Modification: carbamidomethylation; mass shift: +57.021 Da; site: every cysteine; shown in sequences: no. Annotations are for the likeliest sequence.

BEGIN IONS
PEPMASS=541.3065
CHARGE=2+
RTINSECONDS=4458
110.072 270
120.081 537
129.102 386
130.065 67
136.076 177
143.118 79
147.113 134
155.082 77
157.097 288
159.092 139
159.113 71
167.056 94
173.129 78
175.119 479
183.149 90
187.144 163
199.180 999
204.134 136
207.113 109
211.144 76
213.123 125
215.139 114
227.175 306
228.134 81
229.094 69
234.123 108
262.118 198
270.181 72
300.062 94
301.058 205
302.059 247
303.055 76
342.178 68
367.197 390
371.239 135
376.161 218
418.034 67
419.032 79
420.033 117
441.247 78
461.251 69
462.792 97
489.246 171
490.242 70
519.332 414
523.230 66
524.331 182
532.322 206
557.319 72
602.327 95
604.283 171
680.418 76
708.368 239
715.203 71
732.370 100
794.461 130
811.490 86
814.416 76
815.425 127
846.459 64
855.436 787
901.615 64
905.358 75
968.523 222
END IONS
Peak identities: 147.113 [y1] | 204.134 [y2] | 367.197 [y3] | 708.368 [y6] | 855.436 [y7] | 968.523 [y8] | 227.175 [b2] | 602.327 [b5] | 129.102 [y1-H2O] | 199.180 [a2] | 342.178 [int NNI] | 376.161 [int FNN] | 489.246 [int LFNN] | 120.081 [F immonium] | 136.076 [Y immonium]
Call: ILFNNIYGK
Confidence: 0.99
Modifications: none | Molecular formula: C52H80N12O13 | Error: +1.5 ppm | Bond coverage: 7 of 8 | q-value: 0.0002 | Protein's organism: Phaffia rhodozyma

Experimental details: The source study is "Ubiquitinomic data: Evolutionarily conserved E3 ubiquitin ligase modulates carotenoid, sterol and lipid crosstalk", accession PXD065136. The sample originates from Phaffia rhodozyma. Proteins were digested with trypsin. Fragmentation was carried out by HCD, with Q Exactive HF-X as the instrument.